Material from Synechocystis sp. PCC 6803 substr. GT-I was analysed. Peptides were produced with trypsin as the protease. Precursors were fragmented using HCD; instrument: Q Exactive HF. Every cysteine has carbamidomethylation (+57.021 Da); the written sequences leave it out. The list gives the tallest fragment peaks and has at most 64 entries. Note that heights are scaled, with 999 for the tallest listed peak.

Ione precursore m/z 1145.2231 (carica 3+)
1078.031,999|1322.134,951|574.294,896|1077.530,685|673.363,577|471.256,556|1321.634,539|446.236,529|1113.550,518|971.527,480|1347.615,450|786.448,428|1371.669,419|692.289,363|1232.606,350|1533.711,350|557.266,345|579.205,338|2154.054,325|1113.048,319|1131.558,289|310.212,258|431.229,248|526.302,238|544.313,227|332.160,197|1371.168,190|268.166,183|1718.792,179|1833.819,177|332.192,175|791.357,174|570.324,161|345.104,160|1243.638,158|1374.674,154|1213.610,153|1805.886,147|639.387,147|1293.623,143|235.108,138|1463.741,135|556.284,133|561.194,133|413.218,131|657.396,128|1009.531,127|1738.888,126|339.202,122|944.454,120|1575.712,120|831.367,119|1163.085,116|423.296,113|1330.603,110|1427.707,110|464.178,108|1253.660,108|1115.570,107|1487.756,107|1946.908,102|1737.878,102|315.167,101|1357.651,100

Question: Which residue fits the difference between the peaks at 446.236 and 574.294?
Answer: Observed 128.058, residue mass 128.059, matched to glutamine (Q).

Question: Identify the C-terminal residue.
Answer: Lysine, i.e. K.

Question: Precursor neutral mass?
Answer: 3432.647 Da, obtained as 3 × (m/z − 1.00728).

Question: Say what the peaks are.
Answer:
y3 332.192
y4 446.236
y5 574.294
y6 673.363
y7 786.448
y9 971.527
y10 1131.558
y11 1232.606
y13 1533.711
y15 1718.792
y16 1833.819
y17 1946.908
b2 235.108
b3 332.160
b4 431.229
b5 544.313
b6 657.396
b11 1115.570
b12 1243.638
b13 1374.674
b14 1487.756
y3-NH3 315.167
y5-NH3 557.266
y12-NH3 1330.603
b4-H2O 413.218
b5-H2O 526.302
b6-H2O 639.387
b13-NH3 1357.651
internal-PVI 310.212
internal-PVIL 423.296

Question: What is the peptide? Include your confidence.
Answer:
1. SFPVILSDGAQQMLLDGQWDTCGQLVQNQGK, 99%

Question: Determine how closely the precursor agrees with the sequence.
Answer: Error +0.9 ppm vs. calculated m/z 1145.2220.